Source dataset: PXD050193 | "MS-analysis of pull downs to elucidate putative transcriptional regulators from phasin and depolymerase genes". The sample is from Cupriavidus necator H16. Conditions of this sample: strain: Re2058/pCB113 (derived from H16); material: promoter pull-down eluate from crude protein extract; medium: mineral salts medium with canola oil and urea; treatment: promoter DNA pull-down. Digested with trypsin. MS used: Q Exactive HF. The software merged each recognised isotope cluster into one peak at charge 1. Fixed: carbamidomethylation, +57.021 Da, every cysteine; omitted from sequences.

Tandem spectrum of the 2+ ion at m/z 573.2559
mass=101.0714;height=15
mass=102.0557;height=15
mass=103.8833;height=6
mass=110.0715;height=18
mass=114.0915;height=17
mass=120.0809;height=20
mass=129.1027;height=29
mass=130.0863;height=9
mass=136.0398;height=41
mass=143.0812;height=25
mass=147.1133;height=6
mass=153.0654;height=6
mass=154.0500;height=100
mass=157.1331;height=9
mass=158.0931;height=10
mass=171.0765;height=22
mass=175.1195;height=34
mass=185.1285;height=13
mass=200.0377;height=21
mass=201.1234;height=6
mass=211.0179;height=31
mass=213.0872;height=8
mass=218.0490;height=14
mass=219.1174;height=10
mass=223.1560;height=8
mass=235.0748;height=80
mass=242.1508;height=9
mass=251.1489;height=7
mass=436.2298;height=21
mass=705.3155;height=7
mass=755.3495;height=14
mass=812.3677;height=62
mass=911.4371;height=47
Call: SM(+15.99)VGGFDFNR [confident, 99%]
Mods: oxidation on M2; Precursor error: +0.1 ppm; Share of listed intensity explained: 42%; Cleavages seen: 5 of 9; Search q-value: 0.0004; Precursor neutral mass: 1144.497 Da; Order not fixed by the main ion series: S1-M2, G5-D7, F8-N9
Peak labels: {"235.0748": "b2", "812.3677": "y7", "911.4371": "y8", "175.1195": "y1", "171.0765": "b2-CH4SO", "436.2298": "y3", "120.0809": "immonium F", "755.3495": "y6", "158.0931": "y1-NH3"}